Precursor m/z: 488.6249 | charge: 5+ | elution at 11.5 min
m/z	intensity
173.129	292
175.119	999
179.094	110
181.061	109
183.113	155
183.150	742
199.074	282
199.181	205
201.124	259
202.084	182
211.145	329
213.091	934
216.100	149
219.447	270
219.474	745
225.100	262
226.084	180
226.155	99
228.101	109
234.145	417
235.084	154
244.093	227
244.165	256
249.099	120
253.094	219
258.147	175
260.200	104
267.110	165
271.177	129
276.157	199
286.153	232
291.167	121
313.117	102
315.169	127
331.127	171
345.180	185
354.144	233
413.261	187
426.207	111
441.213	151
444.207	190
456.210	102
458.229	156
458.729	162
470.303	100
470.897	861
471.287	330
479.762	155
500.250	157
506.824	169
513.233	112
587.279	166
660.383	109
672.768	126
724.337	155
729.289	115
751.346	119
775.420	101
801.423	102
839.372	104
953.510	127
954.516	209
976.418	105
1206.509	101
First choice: LSNESQPLLNHDDHDHSHESK (99%)
PTMs: none
Chemical formula: C100H151N33O39
Theoretical neutral mass: 2438.0847 Da
Error: +1.4 ppm
Organism: Saccharomyces cerevisiae
Observed mass: 2438.088 Da
Order taken from the database: L1-S2, S5-L9, N10-D13, H18-E19, S20-K21
Interpreted peaks: a2 173.13, b2-H2O 183.11, b2 201.12, y2 234.15, b3 315.17, y3-H2O 345.18, b4-H2O 426.21, b4 444.21, y4 500.25, b5-H2O 513.23, y5 587.28, y6 724.34, y12^2 729.29, y7 839.37, y8 976.42

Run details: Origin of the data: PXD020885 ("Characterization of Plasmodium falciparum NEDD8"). The biological material was derived from Saccharomyces cerevisiae. Sample conditions: strain: BY4741; material: anti-HA immunoprecipitate of cell lysate; genotype: rub1 deletion expressing HA-tagged P. falciparum NEDD8; treatment: anti-HA immunoprecipitation; medium: YPD; extract: in-gel tryptic digest. The digestion used trypsin. The peptide ions were fragmented by HCD; the mass spectrometer was Q Exactive HF.